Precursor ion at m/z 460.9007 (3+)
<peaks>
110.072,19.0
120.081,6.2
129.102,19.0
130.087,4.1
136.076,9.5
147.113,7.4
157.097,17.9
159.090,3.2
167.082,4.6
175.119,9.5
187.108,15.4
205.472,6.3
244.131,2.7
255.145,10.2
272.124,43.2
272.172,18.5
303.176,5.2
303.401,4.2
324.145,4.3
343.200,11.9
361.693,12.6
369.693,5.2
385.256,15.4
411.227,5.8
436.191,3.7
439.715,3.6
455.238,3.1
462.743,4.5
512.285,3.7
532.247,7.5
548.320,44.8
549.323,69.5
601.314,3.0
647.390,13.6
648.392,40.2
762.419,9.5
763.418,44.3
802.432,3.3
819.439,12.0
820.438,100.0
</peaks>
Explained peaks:
- imm. H, 110.072
- y1-H2O, 129.102
- y1-NH3, 130.087
- y1, 147.113
- y3++, 187.108
- y6++, 369.693
- y8++, 462.743
- y5, 601.314
- y7-H2O, 819.439
Match: [Gln->pyro-Glu]-QM[Oxidation]VVSVHDLPEK - 90%
PTMs: cyclisation to pyroglutamate on the N-terminus and oxidation on M2; Explained intensity: 14%; Protein: Cytoplasmic dynein 2 intermediate chain 1 (DYNC2I1, Q8WVS4); Location: 655-666; Precursor neutral mass: 1379.680 Da

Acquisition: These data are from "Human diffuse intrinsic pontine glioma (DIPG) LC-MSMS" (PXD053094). Origin (species): Homo sapiens. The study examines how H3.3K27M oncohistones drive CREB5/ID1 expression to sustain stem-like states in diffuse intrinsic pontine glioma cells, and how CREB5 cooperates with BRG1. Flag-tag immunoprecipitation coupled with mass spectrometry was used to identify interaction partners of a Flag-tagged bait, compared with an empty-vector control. Sample conditions: material: anti-Flag immunoprecipitate from whole-cell lysate; extract: Flag affinity pull-down, SDS-PAGE gel bands. The enzyme used for digestion was trypsin. The instrument was Q Exactive HF, and the fragmentation method was HCD.